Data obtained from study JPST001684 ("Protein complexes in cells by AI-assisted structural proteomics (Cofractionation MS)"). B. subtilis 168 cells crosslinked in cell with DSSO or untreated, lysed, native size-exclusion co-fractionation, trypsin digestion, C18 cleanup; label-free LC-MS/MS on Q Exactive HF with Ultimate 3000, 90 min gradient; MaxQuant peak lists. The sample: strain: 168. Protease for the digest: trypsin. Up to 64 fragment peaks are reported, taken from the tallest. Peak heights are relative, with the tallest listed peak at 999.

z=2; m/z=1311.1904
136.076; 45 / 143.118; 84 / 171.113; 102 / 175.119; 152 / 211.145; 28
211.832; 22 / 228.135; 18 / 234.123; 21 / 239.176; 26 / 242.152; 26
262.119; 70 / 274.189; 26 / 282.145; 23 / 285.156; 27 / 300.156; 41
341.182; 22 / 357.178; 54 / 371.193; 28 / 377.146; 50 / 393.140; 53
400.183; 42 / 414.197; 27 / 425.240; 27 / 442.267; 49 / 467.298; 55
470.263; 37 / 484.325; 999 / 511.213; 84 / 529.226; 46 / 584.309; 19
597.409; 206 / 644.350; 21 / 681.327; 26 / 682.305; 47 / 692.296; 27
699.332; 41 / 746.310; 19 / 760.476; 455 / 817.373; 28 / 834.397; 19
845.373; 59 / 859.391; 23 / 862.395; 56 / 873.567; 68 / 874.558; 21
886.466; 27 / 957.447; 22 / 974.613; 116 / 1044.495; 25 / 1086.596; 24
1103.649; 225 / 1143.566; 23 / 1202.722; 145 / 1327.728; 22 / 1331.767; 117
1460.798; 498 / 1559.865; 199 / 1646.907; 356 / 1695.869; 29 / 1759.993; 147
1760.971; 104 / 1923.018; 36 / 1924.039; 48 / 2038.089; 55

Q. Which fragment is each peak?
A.
484.325 y4
1460.798 y12
760.476 y6
1646.907 y14
1103.649 y9
597.409 y5
1559.865 y13
175.119 y1
1759.993 y15
1202.722 y10
1331.767 y11
974.613 y8
171.113 b2
143.118 a2
873.567 y7
845.373 b8-NH3
862.395 b8
467.298 y4-NH3
2038.089 y17
357.178 b4
393.140 NDY internal
442.267 a5
682.305 b7-NH3
136.076 imm. Y
400.183 GLND internal
699.332 b7
300.156 b3
470.263 b5
211.145 IP internal
414.197 EGLN internal
285.156 GLN internal
274.189 y2
681.327 b7-H2O
1044.495 b10-H2O
282.145 b3-H2O
1143.566 b11-H2O
834.397 a8
584.309 b6
228.135 LN internal

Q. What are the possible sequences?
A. AVEGLNDYLSVEEVETIYIPLVR 0.99

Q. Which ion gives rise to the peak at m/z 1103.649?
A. The peak at m/z 1103.649 comes from y9, that is, the last 9 residues (ETIYIPLVR), charge 1+.

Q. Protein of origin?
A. Pantothenate kinase (coaA, P54556), residues 38 to 60.

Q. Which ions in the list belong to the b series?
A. b2, b3, b4, b5, b6, b7 and b8.

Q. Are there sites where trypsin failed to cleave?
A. No, none.